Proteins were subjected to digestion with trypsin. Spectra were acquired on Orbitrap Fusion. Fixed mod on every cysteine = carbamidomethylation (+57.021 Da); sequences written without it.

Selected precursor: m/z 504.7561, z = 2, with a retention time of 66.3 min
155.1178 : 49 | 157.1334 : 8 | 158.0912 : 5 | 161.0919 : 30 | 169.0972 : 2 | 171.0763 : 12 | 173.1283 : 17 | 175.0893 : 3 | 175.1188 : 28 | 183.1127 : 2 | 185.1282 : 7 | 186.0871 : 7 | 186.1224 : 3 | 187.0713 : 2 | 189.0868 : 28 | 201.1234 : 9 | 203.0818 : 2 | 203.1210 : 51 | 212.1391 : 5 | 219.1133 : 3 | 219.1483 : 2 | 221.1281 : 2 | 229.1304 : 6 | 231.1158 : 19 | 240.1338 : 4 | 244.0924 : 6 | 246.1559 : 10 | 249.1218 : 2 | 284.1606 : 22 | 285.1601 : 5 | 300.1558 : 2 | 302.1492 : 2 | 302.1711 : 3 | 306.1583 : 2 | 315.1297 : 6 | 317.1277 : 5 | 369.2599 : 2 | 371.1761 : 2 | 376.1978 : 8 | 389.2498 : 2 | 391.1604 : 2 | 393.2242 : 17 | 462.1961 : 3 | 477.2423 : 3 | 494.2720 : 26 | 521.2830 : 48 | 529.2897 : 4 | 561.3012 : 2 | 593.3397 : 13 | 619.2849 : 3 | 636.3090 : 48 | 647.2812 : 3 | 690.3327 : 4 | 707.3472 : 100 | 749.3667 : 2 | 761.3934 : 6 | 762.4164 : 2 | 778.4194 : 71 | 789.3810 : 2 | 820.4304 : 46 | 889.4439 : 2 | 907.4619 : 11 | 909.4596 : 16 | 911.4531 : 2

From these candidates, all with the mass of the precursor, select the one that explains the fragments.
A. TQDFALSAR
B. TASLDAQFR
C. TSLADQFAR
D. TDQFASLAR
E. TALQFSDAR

C, that is, TSLADQFAR.

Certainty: 90%
Fragment ions: y1 175.1188, y2 246.1559, y3 393.2242, y4 521.2830, y5 636.3090, y6 707.3472, y7 820.4304, y8 907.4619, b2 189.0868, b3 302.1711, y1-NH3 158.0912, y2-NH3 229.1304, y3-NH3 376.1978, y5-NH3 619.2849, y8-H2O 889.4439, b2-H2O 171.0763, b3-H2O 284.1606, a2 161.0919, internal LA-CO 157.1334, internal SL-CO 173.1283, internal SL-H2O 183.1127, internal LA 185.1282, internal AD 187.0713, internal SL 201.1234, internal FA 219.1133, internal DQ 244.0924, internal LAD 300.1558, internal ADQ 315.1297, internal DQF 391.1604, internal ADQF 462.1961
Likely interfering peptide: VMANVTFAR/2 at m/z 504.77, with b2 231.1158, y4 494.2720, y5 593.3397, y7 778.4194, y8 909.4596